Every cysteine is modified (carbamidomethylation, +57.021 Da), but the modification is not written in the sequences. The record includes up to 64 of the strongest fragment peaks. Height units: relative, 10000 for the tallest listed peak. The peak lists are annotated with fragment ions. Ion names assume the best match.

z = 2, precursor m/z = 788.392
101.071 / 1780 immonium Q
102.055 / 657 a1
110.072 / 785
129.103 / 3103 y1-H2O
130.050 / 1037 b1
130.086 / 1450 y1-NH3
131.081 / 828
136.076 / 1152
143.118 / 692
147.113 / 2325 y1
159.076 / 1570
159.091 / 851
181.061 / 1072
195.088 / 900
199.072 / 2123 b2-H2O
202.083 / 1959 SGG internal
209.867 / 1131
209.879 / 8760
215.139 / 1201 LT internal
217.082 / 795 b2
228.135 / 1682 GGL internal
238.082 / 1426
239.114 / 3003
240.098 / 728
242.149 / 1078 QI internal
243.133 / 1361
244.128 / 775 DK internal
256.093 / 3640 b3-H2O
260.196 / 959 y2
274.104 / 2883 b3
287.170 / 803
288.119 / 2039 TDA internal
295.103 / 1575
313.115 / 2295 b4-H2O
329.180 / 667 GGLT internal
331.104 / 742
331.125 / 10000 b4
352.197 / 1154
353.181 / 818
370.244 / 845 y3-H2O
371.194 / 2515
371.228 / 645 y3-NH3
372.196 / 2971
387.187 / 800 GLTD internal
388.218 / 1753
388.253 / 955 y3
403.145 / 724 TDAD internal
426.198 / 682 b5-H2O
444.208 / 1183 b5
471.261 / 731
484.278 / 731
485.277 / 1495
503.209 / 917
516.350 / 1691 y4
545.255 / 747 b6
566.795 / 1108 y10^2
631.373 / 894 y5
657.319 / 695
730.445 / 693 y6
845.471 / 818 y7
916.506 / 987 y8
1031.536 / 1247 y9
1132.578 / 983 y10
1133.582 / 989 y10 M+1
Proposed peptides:
- [Acetyl]-SSGGLTDADVDKQIK [fairly high]
Chemical formula: C65H110N18O27
Explained intensity: 59%
Cleavages seen: 14 of 14
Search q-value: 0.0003
Stretches of unproven order: none

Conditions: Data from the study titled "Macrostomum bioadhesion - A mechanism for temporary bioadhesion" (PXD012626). The sample was obtained from Macrostomum lignano. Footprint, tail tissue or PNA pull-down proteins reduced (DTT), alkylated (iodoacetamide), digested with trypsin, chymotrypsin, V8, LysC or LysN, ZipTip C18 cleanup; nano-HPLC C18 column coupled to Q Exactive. Protein cleavage by trypsin. Acquisition: HCD on Q Exactive.